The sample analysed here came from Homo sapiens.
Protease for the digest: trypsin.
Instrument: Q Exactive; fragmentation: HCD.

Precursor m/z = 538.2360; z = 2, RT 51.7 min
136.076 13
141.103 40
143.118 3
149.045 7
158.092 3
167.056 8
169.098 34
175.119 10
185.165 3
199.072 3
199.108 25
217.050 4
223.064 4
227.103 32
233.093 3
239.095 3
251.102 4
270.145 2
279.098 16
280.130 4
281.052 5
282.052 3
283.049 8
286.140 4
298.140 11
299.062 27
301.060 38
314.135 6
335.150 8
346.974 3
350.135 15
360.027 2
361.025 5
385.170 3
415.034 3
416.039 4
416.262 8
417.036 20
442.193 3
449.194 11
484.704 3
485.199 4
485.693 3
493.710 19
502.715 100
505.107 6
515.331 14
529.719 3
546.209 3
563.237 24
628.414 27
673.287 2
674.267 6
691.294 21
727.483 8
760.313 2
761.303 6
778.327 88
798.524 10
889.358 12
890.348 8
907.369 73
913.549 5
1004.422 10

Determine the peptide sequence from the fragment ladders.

In neutral form, the 2+ precursor at m/z 538.2360 has a mass of 1074.457 Da.

The y series goes from the C-terminus, and its starting value is water plus a proton (19.018):
y1 175.119: +156.101 = R
y2 335.150: +160.031 = C(+57.02)
y3 449.194: +114.044 = N
y4 563.237: +114.043 = N
y5 691.294: +128.057 = Q
y6 778.327: +87.033 = S
y7 907.369: +129.042 = E
y8 1004.422: +97.053 = P
Whole peptide (MH+) minus the last y ion: 71.04 = A

b ions in order from the N-terminus, measured from a proton (1.007):
b2 169.098: +168.091 = a gap that fits A + P (order open)
b3 298.140: +129.042 = E
b4 385.170: +87.030 = S

The matched sequence, APESQNNC(+57.02)R, has a theoretical mass of 1074.451 Da.

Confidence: 99%
Peak annotations:
a(2) 141.103
y(1)-NH3 158.092
b(2) 169.098
y(1) 175.119
internal PE-CO 199.108
internal PE 227.103
a(3) 270.145
b(3)-H2O 280.130
b(3) 298.140
internal PES 314.135
y(2) 335.150
b(4) 385.170
internal PESQ 442.193
y(3) 449.194
y(8)-H2O²⁺ 493.710
y(8)²⁺ 502.715
parent-NH3²⁺ 529.719
y(4)-NH3 546.209
y(4) 563.237
y(5)-NH3 674.267
y(5) 691.294
y(6)-H2O 760.313
y(6)-NH3 761.303
y(6) 778.327
y(7)-H2O 889.358
y(7)-NH3 890.348
y(7) 907.369
y(8) 1004.422